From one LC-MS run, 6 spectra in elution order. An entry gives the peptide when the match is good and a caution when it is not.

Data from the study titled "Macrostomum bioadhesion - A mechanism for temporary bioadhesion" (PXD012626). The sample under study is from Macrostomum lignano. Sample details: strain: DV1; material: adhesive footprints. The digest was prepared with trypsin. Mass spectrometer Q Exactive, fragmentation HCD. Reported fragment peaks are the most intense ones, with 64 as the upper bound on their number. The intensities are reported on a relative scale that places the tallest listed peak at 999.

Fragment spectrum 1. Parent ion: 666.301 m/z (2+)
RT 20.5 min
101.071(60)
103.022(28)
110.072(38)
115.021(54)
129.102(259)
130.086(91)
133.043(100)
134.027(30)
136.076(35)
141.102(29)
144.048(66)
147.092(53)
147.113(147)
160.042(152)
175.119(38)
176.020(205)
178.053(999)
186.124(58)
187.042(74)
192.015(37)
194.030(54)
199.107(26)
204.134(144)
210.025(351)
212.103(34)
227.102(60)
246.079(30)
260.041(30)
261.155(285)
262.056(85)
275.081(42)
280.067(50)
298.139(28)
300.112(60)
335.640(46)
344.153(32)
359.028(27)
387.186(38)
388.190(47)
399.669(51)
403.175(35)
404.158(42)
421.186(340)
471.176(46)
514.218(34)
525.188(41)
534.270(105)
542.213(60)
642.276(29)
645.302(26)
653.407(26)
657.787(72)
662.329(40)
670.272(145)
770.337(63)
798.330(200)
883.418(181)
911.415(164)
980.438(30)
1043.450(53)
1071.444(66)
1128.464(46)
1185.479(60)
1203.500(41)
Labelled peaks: {"147.113": "y1 +K", "204.134": "y2 +G", "261.155": "y3 +G", "421.186": "y4 +C[+57.0215]", "534.270": "y5 +I", "662.329": "y6 +Q", "300.112": "b2 +C[+39.9949]R", "471.176": "b4 +GN", "542.213": "b5 +A", "670.272": "b6 +Q", "335.640": "b6^2+", "798.330": "b7 +Q", "399.669": "b7^2+", "911.415": "b8 +I", "1071.444": "b9 +C[+57.0215]", "1128.464": "b10 +G", "1185.479": "b11 +G", "129.102": "y1-18", "130.086": "y1-17", "186.124": "y2-18", "403.175": "y4-18", "404.158": "y4-17", "645.302": "y6-17", "387.186": "y7-17^2+", "525.188": "b5-17", "514.218": "a5", "642.276": "a6", "770.337": "a7", "883.418": "a8", "1043.450": "a9", "657.787": "parent-17^2+", "275.081": "internal C[+57.0215]GG", "101.071": "Imm-Q", "133.043": "Imm-C(cam)"}
Matches:
#1 C[+39.9949]RGNAQQIC[+57.0215]GGK, probability 0.75

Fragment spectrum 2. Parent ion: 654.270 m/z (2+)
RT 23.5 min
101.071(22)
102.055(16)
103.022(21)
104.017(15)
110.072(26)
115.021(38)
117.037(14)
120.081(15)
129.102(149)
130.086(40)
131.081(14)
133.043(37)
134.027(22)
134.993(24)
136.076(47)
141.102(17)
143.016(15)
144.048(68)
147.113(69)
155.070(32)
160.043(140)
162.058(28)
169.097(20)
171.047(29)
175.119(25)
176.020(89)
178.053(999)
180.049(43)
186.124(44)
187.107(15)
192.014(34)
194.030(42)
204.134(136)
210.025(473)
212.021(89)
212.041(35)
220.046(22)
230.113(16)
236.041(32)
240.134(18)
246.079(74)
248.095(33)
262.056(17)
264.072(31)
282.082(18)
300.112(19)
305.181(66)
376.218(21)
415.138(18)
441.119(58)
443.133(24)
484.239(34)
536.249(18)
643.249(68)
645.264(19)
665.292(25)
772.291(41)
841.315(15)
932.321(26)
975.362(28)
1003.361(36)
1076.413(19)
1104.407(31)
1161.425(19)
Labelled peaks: {"147.113": "y1 +K", "204.134": "y2 +G", "305.181": "y3 +T", "376.218": "y4 +A", "536.249": "y5 +C[+57.0215]", "665.292": "y6 +E", "300.112": "b2 +C[+39.9949]R", "415.138": "b3 +D", "643.249": "b5 +ID", "772.291": "b6 +E", "932.321": "b7 +C[+57.0215]", "1003.361": "b8 +A", "1104.407": "b9 +T", "1161.425": "b10 +G", "129.102": "y1-18", "130.086": "y1-17", "186.124": "y2-18", "187.107": "y2-17", "975.362": "a8", "1076.413": "a9", "645.264": "parent-18^2+", "102.055": "Imm-E", "133.043": "Imm-C(cam)"}
Matches:
#1 C[+39.9949]RDIDEC[+57.0215]ATGK, probability 0.75

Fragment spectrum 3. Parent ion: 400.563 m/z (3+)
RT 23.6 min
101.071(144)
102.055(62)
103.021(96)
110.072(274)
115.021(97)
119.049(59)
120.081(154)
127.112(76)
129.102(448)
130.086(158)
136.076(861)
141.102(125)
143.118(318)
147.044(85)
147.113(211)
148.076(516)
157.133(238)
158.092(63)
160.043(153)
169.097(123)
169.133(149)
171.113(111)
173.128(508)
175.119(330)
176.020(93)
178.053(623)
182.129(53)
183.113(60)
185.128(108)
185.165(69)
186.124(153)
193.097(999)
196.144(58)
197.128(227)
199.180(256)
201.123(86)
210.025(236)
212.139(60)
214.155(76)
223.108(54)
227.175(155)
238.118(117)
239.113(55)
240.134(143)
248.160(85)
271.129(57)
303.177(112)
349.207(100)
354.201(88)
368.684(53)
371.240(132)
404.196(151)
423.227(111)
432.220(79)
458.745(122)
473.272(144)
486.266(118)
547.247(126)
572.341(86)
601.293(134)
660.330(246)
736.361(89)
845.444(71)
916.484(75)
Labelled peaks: {"175.119": "y1 +R", "303.177": "y2 +Q", "432.220": "y3 +E", "547.247": "y4 +D", "660.330": "y5 +I", "845.444": "y6 +K[+57.0215]", "423.227": "y6^2+", "916.484": "y7 +A", "458.745": "y7^2+", "185.128": "b2 +LA", "158.092": "y1-17", "157.133": "a2", "101.071": "Imm-Q", "102.055": "Imm-E"}
Matches:
#1 LAVAK[+57.0215]IDEQR, probability 0.40

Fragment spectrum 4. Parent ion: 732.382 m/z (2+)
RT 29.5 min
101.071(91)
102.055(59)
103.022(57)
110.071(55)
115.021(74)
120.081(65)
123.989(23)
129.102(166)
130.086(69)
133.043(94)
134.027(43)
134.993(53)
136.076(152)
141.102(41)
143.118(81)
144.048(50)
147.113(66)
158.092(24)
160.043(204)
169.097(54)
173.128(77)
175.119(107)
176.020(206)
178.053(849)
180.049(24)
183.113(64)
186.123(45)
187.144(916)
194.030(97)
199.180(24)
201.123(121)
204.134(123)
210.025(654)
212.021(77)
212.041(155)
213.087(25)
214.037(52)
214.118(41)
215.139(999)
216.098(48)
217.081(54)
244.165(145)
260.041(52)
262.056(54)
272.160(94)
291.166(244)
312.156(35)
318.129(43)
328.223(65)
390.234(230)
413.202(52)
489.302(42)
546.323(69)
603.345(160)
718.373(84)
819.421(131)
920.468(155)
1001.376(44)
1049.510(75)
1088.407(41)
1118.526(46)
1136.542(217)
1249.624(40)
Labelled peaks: nothing assigned
Matches: not identified

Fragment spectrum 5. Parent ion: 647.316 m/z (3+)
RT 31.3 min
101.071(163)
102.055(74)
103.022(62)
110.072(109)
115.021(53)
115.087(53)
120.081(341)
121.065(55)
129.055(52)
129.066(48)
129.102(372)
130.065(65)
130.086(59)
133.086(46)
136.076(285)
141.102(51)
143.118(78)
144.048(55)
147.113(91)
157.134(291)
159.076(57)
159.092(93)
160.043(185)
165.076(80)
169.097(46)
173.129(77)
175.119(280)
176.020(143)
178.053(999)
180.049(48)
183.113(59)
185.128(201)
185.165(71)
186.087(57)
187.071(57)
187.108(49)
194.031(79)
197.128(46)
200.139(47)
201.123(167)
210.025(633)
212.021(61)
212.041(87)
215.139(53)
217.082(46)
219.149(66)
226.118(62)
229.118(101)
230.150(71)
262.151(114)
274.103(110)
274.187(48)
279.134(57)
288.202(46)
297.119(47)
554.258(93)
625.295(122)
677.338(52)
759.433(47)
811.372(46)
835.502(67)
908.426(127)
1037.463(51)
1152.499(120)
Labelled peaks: {"175.119": "y1 +R", "262.151": "y2 +S", "554.258": "y4 +YE", "625.295": "y5 +A", "811.372": "y6 +W", "908.426": "y7 +P", "1037.463": "y8 +E", "1152.499": "y9 +D", "185.128": "b2 +LA", "157.134": "a2", "274.103": "internal SGE", "102.055": "Imm-E", "136.076": "Imm-Y", "159.092": "Imm-W"}
Matches:
#1 LASGEVTKDEPWAYESR isolated at M+2, probability 0.99
Calculated mass: 1936.9167 Da
Intensity explained: 27%

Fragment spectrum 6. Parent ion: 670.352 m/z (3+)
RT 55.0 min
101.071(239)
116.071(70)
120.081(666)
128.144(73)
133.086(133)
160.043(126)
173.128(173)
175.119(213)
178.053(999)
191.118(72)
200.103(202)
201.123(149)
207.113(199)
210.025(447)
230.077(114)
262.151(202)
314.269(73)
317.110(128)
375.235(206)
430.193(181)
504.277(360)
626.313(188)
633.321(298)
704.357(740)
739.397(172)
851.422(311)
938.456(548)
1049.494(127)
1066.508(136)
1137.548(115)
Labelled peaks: {"175.119": "y1 +R", "262.151": "y2 +S", "375.235": "y3 +L", "504.277": "y4 +E", "633.321": "y5 +E", "704.357": "y6 +A", "851.422": "y7 +F", "938.456": "y8 +S", "1066.508": "y9 +Q", "1137.548": "y10 +A", "201.123": "b2 +LS", "430.193": "b4 +ND", "1049.494": "y9-17", "626.313": "b6-18", "739.397": "b7-18", "173.128": "a2", "200.103": "internal AQ", "230.077": "internal ND", "317.110": "internal SND", "101.071": "Imm-Q", "120.081": "Imm-F"}
Matches:
#1 LSNDLTILAQSFAEELSR isolated at M+2, probability 0.99
Calculated mass: 2006.0320 Da
Intensity explained: 71%